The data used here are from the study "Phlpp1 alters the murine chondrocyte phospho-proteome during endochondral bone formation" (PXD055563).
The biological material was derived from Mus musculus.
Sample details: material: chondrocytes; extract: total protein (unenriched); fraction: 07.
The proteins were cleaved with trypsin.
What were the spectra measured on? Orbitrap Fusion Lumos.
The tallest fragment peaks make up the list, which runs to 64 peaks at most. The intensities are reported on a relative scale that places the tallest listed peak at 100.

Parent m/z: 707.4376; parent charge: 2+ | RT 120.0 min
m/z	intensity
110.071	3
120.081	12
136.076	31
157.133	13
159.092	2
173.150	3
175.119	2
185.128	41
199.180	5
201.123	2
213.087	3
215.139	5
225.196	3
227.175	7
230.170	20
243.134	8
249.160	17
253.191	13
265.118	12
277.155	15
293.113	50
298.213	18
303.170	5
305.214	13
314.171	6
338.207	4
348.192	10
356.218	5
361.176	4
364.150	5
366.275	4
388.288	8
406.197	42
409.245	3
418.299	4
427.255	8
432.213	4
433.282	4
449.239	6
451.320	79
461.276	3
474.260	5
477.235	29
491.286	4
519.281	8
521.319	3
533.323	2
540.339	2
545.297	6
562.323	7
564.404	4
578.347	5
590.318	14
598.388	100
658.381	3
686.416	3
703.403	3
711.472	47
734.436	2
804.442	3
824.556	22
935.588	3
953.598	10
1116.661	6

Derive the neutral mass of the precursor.
Computed: 1412.861 Da. Method: (m/z − 1.00728) × 2.

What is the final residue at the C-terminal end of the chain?
Lysine, symbol K.

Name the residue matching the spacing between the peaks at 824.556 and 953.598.
The two peaks differ by 129.042; this matches glutamate (E), residue mass 129.043.

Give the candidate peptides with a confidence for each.
IAIYELLFK(+304.21), probability 0.99

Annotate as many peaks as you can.
y_2 598.388; y_1 451.320; internal YE 293.113; y_3 711.472; internal IYE 406.197; b_2 185.128; Imm-Y 136.076; internal AIYE 477.235; y_4 824.556; b_3 298.213; internal IY-CO 249.160; internal IY 277.155; b_5 590.318; whole tag 305.214; a_2 157.133; Imm-F 120.081; internal YE-CO 265.118; y_5 953.598; internal AIY 348.192; internal IYEL 519.281; internal EL 243.134; a_5 562.323; internal LL 227.175; y_6 1116.661; internal ELL 356.218; internal LL-CO 199.180; internal EL-CO 215.139; a_4 433.282; internal ELL-H2O 338.207; y_5-H2O 935.588; b_4 461.276; b_6 703.403

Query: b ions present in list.
b2, b3, b4, b5 and b6.

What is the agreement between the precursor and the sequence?
m/z calculated: 707.4375. Resulting error: +0.2 ppm.

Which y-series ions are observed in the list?
y1, y2, y3, y4, y5 and y6.

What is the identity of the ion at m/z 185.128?
At m/z 185.128: b_2, corresponding to the first 2 residues (IA), charge 1+.